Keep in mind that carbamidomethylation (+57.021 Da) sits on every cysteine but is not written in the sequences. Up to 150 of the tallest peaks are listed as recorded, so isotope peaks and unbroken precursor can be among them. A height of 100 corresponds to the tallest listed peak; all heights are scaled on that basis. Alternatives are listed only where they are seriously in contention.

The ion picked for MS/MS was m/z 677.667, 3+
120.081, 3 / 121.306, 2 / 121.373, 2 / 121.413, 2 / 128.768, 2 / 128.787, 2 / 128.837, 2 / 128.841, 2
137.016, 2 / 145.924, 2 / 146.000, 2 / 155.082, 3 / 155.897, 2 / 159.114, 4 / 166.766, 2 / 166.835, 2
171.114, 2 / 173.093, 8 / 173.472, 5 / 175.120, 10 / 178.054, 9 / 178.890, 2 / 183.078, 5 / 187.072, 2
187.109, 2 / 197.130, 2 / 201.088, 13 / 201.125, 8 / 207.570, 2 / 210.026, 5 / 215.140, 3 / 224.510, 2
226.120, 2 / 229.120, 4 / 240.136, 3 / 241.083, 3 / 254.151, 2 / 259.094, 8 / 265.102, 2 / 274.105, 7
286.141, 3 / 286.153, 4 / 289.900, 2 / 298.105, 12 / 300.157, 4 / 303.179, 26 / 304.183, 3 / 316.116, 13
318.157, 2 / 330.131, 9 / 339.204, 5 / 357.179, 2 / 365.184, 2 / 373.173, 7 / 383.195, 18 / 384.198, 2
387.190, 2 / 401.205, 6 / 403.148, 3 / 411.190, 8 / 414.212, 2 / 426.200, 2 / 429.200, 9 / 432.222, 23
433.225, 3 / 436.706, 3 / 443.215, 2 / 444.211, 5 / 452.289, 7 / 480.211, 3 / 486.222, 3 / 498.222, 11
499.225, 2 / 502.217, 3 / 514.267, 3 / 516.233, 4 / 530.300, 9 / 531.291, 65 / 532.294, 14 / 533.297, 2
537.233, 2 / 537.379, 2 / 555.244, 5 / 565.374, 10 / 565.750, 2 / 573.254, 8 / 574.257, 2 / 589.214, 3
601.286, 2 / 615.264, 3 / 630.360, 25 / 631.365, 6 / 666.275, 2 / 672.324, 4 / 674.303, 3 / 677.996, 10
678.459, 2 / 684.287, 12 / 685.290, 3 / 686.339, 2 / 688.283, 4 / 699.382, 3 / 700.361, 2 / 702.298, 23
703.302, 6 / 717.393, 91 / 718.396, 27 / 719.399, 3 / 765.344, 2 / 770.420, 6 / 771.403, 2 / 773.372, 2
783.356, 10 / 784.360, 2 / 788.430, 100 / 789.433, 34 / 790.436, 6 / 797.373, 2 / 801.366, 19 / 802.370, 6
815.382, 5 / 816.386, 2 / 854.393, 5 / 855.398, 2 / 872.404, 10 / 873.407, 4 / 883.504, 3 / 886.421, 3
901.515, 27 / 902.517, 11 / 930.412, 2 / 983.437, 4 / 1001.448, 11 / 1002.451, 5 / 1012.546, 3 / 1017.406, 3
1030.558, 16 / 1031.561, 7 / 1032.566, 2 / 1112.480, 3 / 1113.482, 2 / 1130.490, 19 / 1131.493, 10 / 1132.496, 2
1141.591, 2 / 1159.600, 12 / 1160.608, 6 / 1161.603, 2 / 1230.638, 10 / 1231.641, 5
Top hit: EADISGEVAEEIASVVEQR, probability 99%
Modified residues: none
Chemical formula: C84H139N23O35
Matched intensity: 81%
Bond coverage: 17 of 18
Species: Kuenenia stuttgartiensis
Labelled peaks:
| m/z | ion |
|---|---|
| 159.114 | int SV-CO |
| 171.114 | int VA |
| 173.093 | a2+ |
| 175.120 | y1+ |
| 183.078 | b2-H2O+ |
| 187.072 | int AD |
| 187.109 | int SV |
| 201.088 | b2+ |
| 201.125 | int IS |
| 229.120 | int DI |
| 241.083 | int EE-H2O |
| 259.094 | int EE |
| 274.105 | int SGE |
| 286.141 | int GEV |
| 286.153 | y2-NH3+ |
| 298.105 | b3-H2O+ |
| 300.157 | int ADI |
| 303.179 | y2+ |
| 304.183 | y2+ M+1 |
| 316.116 | b3+ |
| 330.131 | int AEE |
| 357.179 | int VEQ |
| 373.173 | int DISG |
| 387.190 | int ADIS |
| 401.205 | a4+ |
| 411.190 | b4-H2O+ |
| 414.212 | y3-H2O+ |
| 429.200 | b4+ |
| 432.222 | y3+ |
| 433.225 | y3+ M+1 |
| 443.215 | int AEEI |
| 498.222 | b5-H2O+ |
| 499.225 | b5-H2O+ M+1 |
| 514.267 | y4-NH3+ |
| 516.233 | b5+ |
| 531.291 | y4+ |
| 532.294 | y4+ M+1 |
| 533.297 | y4+ M+2 |
| 555.244 | b6-H2O+ |
| 573.254 | b6+ |
| 574.257 | b6+ M+1 |
| 630.360 | y5+ |
| 631.365 | y5+ M+1 |
| 674.303 | a7+ |
| 684.287 | b7-H2O+ |
| 685.290 | b7-H2O+ M+1 |
| 699.382 | y6-H2O+ |
| 700.361 | y6-NH3+ |
| 702.298 | b7+ |
| 703.302 | b7+ M+1 |
| 717.393 | y6+ |
| 718.396 | y6+ M+1 |
| 719.399 | y6+ M+2 |
| 770.420 | y7-H2O+ |
| 771.403 | y7-NH3+ |
| 773.372 | a8+ |
| 783.356 | b8-H2O+ |
| 784.360 | b8-H2O+ M+1 |
| 788.430 | y7+ |
| 789.433 | y7+ M+1 |
| 790.436 | y7+ M+2 |
| 801.366 | b8+ |
| 802.370 | b8+ M+1 |
| 854.393 | b9-H2O+ |
| 855.398 | b9-H2O+ M+1 |
| 872.404 | b9+ |
| 873.407 | b9+ M+1 |
| 883.504 | y8-H2O+ |
| 901.515 | y8+ |
| 902.517 | y8+ M+1 |
| 983.437 | b10-H2O+ |
| 1001.448 | b10+ |
| 1002.451 | b10+ M+1 |
| 1012.546 | y9-H2O+ |
| 1030.558 | y9+ |
| 1031.561 | y9+ M+1 |
| 1032.566 | y9+ M+2 |
| 1112.480 | b11-H2O+ |
| 1113.482 | b11-H2O+ M+1 |
| 1130.490 | b11+ |
| 1131.493 | b11+ M+1 |
| 1132.496 | b11+ M+2 |
| 1141.591 | y10-H2O+ |
| 1159.600 | y10+ |
| 1160.608 | y10+ M+1 |
| 1161.603 | y10+ M+2 |
| 1230.638 | y11+ |
| 1231.641 | y11+ M+1 |

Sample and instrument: This one is from Candidatus Kuenenia stuttgartensis. Conditions of this sample: run type: fraction series; strain: CSTR1; material: cell extract; extract: size exclusion fraction F3 (0.5 mL); fraction: F3. Protein cleavage by trypsin. Recorded with HCD fragmentation (instrument: Orbitrap Fusion).